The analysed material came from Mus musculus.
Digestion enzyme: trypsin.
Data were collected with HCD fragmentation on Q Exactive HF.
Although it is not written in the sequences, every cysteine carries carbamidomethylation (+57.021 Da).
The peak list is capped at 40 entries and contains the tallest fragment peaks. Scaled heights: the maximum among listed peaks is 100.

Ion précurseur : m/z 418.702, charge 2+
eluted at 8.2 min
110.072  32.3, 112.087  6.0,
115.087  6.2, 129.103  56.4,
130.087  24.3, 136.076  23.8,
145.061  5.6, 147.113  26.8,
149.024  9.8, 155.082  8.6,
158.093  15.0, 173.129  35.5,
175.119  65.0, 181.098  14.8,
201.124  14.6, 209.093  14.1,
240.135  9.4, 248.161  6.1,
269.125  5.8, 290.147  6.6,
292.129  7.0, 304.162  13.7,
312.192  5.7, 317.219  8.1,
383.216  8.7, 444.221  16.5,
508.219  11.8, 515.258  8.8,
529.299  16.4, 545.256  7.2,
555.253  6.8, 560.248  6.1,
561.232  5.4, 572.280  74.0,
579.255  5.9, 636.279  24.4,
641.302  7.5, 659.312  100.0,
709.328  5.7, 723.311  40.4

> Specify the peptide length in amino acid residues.
8 amino acid residues.

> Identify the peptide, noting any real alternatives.
ISGAGM(ox)ER 0.99

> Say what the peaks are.
ion	m/z
R-NH3 immonium	112.087
y1-NH3	158.093
a2	173.129
y1	175.119
b2	201.124
b3-H2O	240.135
y2	304.162
y4-CH4SO	444.221
y4	508.219
y5-CH4SO	515.258
y6-CH4SO	572.280
y5	579.255
y6	636.279
y7-CH4SO	659.312
y7	723.311

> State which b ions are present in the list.
b2.

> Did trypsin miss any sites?
No.

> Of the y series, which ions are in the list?
y1, y2, y4, y5, y6 and y7.

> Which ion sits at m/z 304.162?
m/z 304.162 = y2; the last 2 residues (ER), charge 1+.